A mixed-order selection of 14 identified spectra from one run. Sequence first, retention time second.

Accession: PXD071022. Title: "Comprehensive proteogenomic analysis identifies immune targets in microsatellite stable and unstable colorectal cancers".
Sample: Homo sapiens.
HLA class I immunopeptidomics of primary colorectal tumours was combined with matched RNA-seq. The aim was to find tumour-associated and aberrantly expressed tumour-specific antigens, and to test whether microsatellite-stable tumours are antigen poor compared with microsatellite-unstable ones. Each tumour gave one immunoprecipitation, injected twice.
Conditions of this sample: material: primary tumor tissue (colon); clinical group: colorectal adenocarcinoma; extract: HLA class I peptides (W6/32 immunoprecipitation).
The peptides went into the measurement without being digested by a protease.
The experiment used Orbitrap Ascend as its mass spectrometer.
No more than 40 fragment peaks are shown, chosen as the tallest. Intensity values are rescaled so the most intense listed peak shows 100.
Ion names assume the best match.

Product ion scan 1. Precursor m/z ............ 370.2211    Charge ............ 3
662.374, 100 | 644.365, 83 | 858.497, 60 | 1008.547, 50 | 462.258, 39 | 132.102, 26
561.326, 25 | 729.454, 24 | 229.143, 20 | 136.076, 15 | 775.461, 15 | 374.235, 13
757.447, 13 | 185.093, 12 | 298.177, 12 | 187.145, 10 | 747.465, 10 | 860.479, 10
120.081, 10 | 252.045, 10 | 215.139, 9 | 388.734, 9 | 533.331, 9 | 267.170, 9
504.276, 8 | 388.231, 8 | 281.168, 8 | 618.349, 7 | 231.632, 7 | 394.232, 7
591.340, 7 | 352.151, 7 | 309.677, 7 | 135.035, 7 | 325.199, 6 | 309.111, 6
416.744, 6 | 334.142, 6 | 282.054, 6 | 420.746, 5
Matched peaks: b6 = 662.374, b6-H2O = 644.365, b8-H2O = 858.497, b4 = 462.258, y1 = 132.102, b5 = 561.326, b7 = 775.461, b7-H2O = 757.447, a7 = 747.465, y2-H2O = 215.139, a5 = 533.331, b7++ = 388.231, b5++ = 281.168, b4++ = 231.632, int PRHVT = 591.340, b3 = 325.199
Sequence: APRHVTLTTL
Reliability: 0.99
Retention time: 52.2 min

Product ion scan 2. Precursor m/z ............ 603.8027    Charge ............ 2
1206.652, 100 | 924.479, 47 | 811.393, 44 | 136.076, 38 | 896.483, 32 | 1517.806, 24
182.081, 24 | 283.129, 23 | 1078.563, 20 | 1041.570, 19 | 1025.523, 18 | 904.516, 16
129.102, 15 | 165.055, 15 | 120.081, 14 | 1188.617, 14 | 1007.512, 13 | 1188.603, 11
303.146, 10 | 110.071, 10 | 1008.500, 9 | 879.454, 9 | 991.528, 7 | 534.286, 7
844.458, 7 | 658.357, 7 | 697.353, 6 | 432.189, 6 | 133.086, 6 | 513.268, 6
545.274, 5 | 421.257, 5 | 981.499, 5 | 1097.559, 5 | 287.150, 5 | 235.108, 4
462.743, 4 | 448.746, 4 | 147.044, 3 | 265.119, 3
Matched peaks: b7 = 924.479, b6 = 811.393, imm(Y) = 136.076, a7 = 896.483, y1 = 182.081, y2 = 283.129, b8 = 1025.523, imm(F) = 120.081, b8-H2O = 1007.512, b8-NH3 = 1008.500, b4 = 534.286, b5 = 697.353, b8++ = 513.268, b2-NH3 = 287.150, b7++ = 462.743, y2-H2O = 265.119
Sequence: FRMVYNLTY
Reliability: 0.99
Retention time: 92.7 min

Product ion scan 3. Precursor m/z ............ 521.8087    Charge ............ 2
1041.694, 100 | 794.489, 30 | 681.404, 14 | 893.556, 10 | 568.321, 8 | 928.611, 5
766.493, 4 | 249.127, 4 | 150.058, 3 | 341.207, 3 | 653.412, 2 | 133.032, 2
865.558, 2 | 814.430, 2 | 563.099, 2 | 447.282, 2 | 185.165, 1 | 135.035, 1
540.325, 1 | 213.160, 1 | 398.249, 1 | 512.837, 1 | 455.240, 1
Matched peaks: b7 = 794.489, b6 = 681.404, b8 = 893.556, b5 = 568.321, a7 = 766.493, y2 = 249.127, y1 = 150.058, b6++ = 341.207, a6 = 653.412, a8 = 865.558, b8++ = 447.282, a5 = 540.325, b4 = 455.240
Sequence: SRPNIILVM
Reliability: 0.99
Retention time: 88.4 min

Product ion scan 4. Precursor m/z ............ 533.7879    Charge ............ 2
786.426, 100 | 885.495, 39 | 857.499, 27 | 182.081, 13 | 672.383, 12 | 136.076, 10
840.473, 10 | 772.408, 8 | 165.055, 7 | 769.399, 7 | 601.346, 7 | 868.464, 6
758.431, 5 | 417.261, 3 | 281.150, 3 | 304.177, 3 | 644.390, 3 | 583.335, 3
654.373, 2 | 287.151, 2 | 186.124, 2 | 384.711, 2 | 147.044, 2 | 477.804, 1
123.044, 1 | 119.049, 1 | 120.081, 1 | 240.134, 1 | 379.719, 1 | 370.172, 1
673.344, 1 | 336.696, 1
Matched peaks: b7 = 786.426, b8 = 885.495, a8 = 857.499, y1 = 182.081, b6 = 672.383, imm(Y) = 136.076, b7-NH3 = 769.399, b5 = 601.346, b8-NH3 = 868.464, a7 = 758.431, b3 = 417.261, y2 = 281.150, b2 = 304.177, a6 = 644.390, b5-H2O = 583.335, b6-H2O = 654.373, b2-NH3 = 287.151, b7-H2O++ = 384.711, imm(F) = 120.081, int PSAN = 370.172, b6++ = 336.696
Sequence: FRLPSANVY
Reliability: 0.99
Retention time: 78.7 min

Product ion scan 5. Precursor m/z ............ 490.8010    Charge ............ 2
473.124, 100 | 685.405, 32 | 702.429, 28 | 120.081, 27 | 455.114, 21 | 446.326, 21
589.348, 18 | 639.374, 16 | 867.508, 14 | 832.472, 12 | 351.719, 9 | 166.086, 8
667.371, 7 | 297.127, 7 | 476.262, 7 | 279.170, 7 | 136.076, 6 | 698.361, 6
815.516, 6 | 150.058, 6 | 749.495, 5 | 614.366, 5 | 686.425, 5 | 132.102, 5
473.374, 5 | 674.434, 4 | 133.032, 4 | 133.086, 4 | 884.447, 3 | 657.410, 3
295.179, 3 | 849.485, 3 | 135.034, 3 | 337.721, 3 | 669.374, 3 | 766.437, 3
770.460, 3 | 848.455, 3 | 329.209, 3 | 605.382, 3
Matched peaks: b7 = 702.429, imm(F) = 120.081, b6 = 589.348, y8 = 867.508, b7++ = 351.719, y1 = 166.086, b5 = 476.262, y2 = 279.170, b8 = 815.516, a7 = 674.434, b6++ = 295.179, y7 = 770.460
Sequence: LPAGHLLLF
Reliability: 0.95
Retention time: 109.9 min

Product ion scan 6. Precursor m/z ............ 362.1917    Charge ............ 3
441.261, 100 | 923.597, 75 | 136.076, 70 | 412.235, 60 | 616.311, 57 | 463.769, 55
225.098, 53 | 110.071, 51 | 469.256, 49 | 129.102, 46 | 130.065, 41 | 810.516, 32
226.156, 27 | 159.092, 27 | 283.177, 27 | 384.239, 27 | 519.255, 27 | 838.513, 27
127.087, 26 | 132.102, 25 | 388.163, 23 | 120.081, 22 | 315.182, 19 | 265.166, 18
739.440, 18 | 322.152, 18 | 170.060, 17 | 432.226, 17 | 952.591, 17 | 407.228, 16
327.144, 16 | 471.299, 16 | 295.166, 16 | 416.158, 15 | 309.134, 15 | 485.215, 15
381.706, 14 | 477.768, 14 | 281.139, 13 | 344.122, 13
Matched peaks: a4 = 441.261, imm(Y) = 136.076, int PKW = 412.235, y5 = 616.311, imm(H) = 110.071, b4 = 469.256, imm(W) = 159.092, b3 = 283.177, y4 = 519.255, a2 = 127.087, y1 = 132.102, int SHY = 388.163, b3-H2O = 265.166, int PSH = 322.152, y3 = 432.226, y2 = 295.166, int PSHY = 485.215
Sequence: GPKWPSHYL
Reliability: 0.99
Retention time: 67.5 min

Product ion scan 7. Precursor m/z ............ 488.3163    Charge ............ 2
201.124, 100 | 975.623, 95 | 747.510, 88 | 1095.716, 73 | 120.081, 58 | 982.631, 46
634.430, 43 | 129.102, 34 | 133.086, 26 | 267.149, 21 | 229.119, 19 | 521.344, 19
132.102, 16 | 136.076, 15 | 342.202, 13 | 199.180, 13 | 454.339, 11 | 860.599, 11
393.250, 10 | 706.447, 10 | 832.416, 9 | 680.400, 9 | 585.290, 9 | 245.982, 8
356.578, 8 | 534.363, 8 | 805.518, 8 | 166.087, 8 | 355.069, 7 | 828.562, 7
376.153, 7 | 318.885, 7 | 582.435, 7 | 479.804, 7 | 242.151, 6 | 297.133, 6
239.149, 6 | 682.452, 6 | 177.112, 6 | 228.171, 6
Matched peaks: a2 = 201.124, precursor = 975.623, y6 = 747.510, imm(F) = 120.081, y5 = 634.430, b2 = 229.119, y4 = 521.344, b3 = 342.202, int LIKV = 454.339, y7 = 860.599, y3 = 393.250, y1 = 166.087, precursor-NH3++ = 479.804, b6 = 682.452, int KV = 228.171
Sequence: DLLIKVKF
Reliability: 0.98
Retention time: 93.2 min

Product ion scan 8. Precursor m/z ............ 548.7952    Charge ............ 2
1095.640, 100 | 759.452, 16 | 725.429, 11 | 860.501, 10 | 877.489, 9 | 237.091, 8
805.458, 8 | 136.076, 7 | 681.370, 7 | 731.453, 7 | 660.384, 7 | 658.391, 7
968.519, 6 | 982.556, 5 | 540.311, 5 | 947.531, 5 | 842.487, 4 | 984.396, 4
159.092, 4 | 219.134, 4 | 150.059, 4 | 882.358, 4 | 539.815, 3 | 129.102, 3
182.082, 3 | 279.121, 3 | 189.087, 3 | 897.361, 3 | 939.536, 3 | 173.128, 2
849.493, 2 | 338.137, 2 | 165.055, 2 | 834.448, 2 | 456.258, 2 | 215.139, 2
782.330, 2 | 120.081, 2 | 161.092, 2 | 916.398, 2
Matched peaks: b6 = 759.452, b7 = 860.501, y2 = 237.091, imm(Y) = 136.076, a6 = 731.453, b5 = 660.384, b8 = 947.531, b7-H2O = 842.487, y1 = 150.059, y3 = 338.137, y7 = 834.448
Sequence: YVRQLVTSM
Reliability: 0.99
Retention time: 61.9 min

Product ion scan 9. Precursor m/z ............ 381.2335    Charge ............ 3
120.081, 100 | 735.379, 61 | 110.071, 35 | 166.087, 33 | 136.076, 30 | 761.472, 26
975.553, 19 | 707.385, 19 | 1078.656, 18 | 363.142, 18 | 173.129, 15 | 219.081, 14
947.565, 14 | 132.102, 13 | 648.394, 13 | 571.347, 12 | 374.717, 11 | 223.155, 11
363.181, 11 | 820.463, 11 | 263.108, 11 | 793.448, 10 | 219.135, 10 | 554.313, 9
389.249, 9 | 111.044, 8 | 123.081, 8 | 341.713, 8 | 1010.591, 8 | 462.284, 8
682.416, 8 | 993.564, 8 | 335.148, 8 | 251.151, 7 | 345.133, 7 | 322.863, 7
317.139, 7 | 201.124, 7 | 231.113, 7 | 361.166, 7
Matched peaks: imm(F) = 120.081, imm(H) = 110.071, y1 = 132.102, y5-NH3 = 571.347, a2 = 223.155, y2 = 219.135, b6-H2O++ = 389.249, b5++ = 341.713, b8 = 1010.591, b7++ = 462.284, b5 = 682.416, b8-NH3 = 993.564, b2 = 251.151, y2-H2O = 201.124
Sequence: HLRFKLQSL
Reliability: 0.99
Retention time: 68.0 min

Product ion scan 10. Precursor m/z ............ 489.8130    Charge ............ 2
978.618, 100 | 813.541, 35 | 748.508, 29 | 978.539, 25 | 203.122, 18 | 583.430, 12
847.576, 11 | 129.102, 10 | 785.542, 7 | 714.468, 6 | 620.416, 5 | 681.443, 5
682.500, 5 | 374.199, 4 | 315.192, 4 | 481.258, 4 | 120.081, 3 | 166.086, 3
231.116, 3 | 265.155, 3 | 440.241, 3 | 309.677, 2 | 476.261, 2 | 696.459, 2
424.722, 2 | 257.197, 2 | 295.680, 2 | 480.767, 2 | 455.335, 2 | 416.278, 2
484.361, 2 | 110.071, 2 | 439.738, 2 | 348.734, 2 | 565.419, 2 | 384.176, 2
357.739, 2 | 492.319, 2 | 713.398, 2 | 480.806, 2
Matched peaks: precursor = 978.618, b7 = 813.541, y6 = 748.508, a2 = 203.122, y7 = 847.576, a7 = 785.542, b6 = 714.468, y5 = 620.416, imm(F) = 120.081, y1 = 166.086, b2 = 231.116, y2 = 265.155, b6-H2O = 696.459, int KKVV = 455.335, int VKKK = 484.361, b6-H2O++ = 348.734, b6++ = 357.739, y4 = 492.319, precursor-H2O++ = 480.806
Sequence: MVKKKVVF
Reliability: 0.99
Retention time: 28.7 min

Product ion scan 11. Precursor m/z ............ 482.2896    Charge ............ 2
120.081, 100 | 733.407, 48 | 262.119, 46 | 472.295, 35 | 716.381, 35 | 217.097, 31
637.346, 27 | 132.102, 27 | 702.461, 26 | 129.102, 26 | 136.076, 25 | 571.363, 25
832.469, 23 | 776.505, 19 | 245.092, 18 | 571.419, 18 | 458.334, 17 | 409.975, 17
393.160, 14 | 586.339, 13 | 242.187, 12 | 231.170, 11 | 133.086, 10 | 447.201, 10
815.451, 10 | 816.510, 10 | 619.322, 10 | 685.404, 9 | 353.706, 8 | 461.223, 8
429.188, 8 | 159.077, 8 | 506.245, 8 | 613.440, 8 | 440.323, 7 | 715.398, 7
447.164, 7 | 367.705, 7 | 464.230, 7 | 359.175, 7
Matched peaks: imm(F) = 120.081, b6 = 733.407, b2 = 262.119, int MLKV = 472.295, b6-NH3 = 716.381, y1 = 132.102, y6 = 702.461, b7 = 832.469, b2-NH3 = 245.092, y5 = 571.419, y4 = 458.334, b3 = 393.160, int LK = 242.187, y2 = 231.170, b7-NH3 = 815.451, y7 = 816.510, b4 = 506.245, y4-H2O = 440.323, b6-H2O = 715.398, int NML = 359.175
Sequence: FNMLKVVL
Reliability: 0.99
Retention time: 109.2 min

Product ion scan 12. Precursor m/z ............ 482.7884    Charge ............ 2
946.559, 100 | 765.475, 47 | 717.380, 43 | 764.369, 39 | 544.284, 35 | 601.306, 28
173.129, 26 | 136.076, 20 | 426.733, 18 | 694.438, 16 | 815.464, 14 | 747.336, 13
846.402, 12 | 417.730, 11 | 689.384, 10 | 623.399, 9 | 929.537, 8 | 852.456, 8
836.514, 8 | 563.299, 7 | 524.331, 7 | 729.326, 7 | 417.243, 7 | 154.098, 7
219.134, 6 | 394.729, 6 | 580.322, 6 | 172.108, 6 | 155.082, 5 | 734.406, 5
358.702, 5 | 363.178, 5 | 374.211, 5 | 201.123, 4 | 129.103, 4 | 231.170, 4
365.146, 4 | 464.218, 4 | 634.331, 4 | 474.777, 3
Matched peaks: y7 = 765.475, b7-NH3 = 717.380, y6 = 694.438, b8-H2O = 815.464, y5 = 623.399, y8 = 836.514, y4 = 524.331, b8++ = 417.243, b6-NH3 = 580.322, a2 = 172.108, b7 = 734.406, b7-H2O++ = 358.702, y2 = 231.170
Sequence: QAAAVRHVL
Reliability: 0.99
Retention time: 31.2 min

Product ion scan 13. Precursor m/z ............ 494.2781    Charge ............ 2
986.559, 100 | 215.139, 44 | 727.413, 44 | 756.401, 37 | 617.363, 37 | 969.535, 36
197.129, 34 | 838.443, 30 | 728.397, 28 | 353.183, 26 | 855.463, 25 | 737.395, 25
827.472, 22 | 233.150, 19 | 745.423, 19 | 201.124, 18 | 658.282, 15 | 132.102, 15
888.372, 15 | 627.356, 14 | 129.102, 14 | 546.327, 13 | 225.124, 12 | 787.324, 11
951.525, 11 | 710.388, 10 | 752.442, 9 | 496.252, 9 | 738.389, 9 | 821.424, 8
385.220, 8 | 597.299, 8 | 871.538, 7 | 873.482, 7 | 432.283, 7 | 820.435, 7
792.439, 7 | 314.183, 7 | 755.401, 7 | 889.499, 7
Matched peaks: a2 = 215.139, y7-H2O = 727.413, y6 = 617.363, b8-H2O = 838.443, y7-NH3 = 728.397, b3-H2O = 353.183, b7-H2O = 737.395, y2 = 233.150, y7 = 745.423, y1 = 132.102, y5 = 546.327, b2-H2O = 225.124, int ANKA = 385.220, y4 = 432.283, int ANK = 314.183, b7 = 755.401
Sequence: ELQANKATL
Reliability: 0.99
Retention time: 38.0 min

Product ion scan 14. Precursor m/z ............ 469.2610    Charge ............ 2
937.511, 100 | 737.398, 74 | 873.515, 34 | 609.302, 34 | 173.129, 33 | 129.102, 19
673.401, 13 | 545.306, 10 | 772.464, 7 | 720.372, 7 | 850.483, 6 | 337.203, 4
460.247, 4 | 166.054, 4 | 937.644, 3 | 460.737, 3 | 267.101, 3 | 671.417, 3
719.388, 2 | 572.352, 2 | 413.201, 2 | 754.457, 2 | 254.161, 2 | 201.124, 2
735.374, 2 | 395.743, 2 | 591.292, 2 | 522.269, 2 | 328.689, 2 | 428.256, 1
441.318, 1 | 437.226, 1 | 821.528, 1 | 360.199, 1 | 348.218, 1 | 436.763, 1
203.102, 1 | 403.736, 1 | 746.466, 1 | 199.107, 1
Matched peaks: precursor = 937.511, y6 = 737.398, y5 = 609.302, a2 = 173.129, y6-CH4SO = 673.401, y5-CH4SO = 545.306, b7 = 772.464, y6-NH3 = 720.372, y7 = 850.483, y1 = 166.054, y2 = 267.101, b6 = 671.417, y6-H2O = 719.388, b5 = 572.352, b7-H2O = 754.457, b2 = 201.124, y5-H2O = 591.292, y4 = 522.269, y6-H2O++ = 360.199, y2-CH4SO = 203.102
Sequence: SLKSRVTM(ox)
Reliability: 0.99
Retention time: 16.2 min